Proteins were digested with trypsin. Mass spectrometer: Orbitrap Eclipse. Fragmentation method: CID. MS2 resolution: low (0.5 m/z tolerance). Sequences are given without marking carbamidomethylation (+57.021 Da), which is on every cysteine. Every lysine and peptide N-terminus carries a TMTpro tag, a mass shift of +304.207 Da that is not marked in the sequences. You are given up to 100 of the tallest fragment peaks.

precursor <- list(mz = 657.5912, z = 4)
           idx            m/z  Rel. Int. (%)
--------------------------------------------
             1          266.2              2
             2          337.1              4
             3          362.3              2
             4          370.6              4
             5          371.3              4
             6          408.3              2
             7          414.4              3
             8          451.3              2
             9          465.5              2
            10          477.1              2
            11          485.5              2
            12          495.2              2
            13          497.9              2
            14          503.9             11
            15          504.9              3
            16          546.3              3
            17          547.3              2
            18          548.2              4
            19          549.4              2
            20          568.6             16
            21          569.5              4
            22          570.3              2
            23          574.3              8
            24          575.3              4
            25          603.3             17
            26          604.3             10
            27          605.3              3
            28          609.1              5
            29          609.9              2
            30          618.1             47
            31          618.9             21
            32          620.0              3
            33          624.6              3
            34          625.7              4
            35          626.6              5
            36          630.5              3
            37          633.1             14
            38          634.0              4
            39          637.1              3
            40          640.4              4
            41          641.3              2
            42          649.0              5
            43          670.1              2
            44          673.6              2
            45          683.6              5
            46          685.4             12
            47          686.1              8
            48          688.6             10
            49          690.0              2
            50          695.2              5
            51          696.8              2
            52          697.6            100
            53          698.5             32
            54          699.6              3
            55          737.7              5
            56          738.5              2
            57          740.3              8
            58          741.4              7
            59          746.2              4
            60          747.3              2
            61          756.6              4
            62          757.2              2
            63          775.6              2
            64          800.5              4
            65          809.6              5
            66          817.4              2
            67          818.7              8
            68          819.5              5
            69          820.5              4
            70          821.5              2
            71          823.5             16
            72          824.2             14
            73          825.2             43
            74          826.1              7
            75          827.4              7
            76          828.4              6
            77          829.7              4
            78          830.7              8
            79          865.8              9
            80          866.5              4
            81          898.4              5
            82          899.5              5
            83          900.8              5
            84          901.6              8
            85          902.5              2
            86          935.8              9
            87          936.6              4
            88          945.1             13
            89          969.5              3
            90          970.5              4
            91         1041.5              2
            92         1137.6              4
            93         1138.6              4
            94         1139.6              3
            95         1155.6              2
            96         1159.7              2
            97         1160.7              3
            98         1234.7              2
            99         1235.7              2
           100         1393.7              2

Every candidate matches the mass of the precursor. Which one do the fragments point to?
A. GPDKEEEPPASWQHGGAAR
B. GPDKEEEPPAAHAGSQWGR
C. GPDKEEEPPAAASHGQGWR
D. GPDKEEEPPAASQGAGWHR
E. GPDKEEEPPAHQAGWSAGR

Option C, GPDKEEEPPAAASHGQGWR. Matched fragment ions of the b and y series: 21 for A, 26 for B, 32 for C, 23 for D and 21 for E.

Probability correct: 0.99
Labelled peaks:
- b1, 362.3
- b4²⁺, 503.9
- b5²⁺, 568.6
- b3, 574.3
- b3 13C, 575.3
- y5, 603.3
- y12²⁺, 618.1
- b6²⁺, 633.1
- y16³⁺, 685.4
- b7²⁺, 697.6
- y6, 740.3
- y7, 827.4
- b11²⁺, 865.8
- y8, 898.4
- y9, 969.5
- y11, 1137.6
- y12, 1234.7